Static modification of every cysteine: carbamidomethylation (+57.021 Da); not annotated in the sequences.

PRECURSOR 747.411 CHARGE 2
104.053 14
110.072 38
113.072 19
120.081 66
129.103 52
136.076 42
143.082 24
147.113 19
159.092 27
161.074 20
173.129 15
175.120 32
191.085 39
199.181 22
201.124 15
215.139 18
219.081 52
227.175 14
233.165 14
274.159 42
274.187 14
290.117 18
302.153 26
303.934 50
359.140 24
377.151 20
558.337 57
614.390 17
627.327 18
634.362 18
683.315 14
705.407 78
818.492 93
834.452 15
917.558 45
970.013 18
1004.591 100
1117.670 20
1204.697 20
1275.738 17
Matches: {"SMASLSVLFGQVVR": 0.99}
PTMs: none; Chemical formula: C66H112N18O19S; Theoretical neutral mass: 1492.8072 Da; Cleavages seen: 10 of 13; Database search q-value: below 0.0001; Protein: Mitochondrial potassium channel ATP-binding subunit (Abcb8, Q9CXJ4); Stretches of unproven order: S1-M2, G10-V12
Ions assigned:
104.053 14 M immonium
110.072 38 unknown
113.072 19 unknown
120.081 66 F immonium
129.103 52 unknown
136.076 42 unknown
143.082 24 unknown
147.113 19 unknown
159.092 27 unknown
161.074 20 unknown
173.129 15 internal-SL-CO
175.120 32 y1
191.085 39 a2
199.181 22 unknown
201.124 15 internal-SL
215.139 18 unknown
219.081 52 b2
227.175 14 unknown
233.165 14 unknown
274.159 42 unknown
274.187 14 y2
290.117 18 b3
302.153 26 unknown
303.934 50 unknown
359.140 24 b4-H2O
377.151 20 b4
558.337 57 y5
614.390 17 unknown
627.327 18 unknown
634.362 18 unknown
683.315 14 unknown
705.407 78 y6
818.492 93 y7
834.452 15 unknown
917.558 45 y8
970.013 18 unknown
1004.591 100 y9
1117.670 20 y10
1204.697 20 y11
1275.738 17 y12

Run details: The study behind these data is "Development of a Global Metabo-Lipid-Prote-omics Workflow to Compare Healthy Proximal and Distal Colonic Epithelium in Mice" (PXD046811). Sample species: Mus musculus. Conditions of this sample: genotype: wild type; health: healthy. The proteins underwent trypsin digestion. These are HCD spectra acquired on Q Exactive HF-X.